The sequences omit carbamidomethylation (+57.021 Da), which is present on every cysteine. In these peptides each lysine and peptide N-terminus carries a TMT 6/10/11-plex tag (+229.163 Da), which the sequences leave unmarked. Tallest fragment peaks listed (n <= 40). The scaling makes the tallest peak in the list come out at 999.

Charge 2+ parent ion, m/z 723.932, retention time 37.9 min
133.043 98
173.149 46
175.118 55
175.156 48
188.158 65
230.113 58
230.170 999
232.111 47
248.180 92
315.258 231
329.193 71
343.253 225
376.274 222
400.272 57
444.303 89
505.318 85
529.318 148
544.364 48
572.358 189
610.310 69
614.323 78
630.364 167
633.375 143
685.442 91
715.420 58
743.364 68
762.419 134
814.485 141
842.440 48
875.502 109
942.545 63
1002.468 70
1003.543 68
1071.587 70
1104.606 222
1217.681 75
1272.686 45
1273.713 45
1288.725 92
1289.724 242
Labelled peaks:
- 376.274: y_1+
- 505.318: y_2+
- 633.375: y_3+
- 762.419: y_4+
- 875.502: y_5+
- 1104.606: y_7+
- 343.253: b_1+
- 444.303: b_2+
- 572.358: b_3+
- 685.442: b_4+
- 814.485: b_5+
- 942.545: b_6+
- 1071.587: b_7+
- 315.258: a_1+
- 544.364: a_3+
- 715.420: parent-NH3++
- 230.113: int TQ
- 230.170: cleaved tag
First choice: ITQLEQEK 0.99
Mods: only the fixed ones
Elemental formula: C58[13C]8H113N13[15N]2O20
Explained intensity: 64%
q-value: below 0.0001
Organism: Homo sapiens
Precursor neutral mass: 1445.849 Da
Order not shown by the fragments: none

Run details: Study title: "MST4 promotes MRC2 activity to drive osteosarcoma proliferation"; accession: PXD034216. Biological source: Homo sapiens. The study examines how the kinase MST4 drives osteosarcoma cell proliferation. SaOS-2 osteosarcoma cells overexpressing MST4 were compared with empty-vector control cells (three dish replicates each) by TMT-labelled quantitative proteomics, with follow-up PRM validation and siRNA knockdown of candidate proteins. The sample: strain: SaOS-2; material: osteosarcoma cells; tmt mix: MST4 overexpression and empty vector control, three replicates each. Digestion: trypsin. Fragmentation was carried out by HCD, with Orbitrap Fusion as the instrument.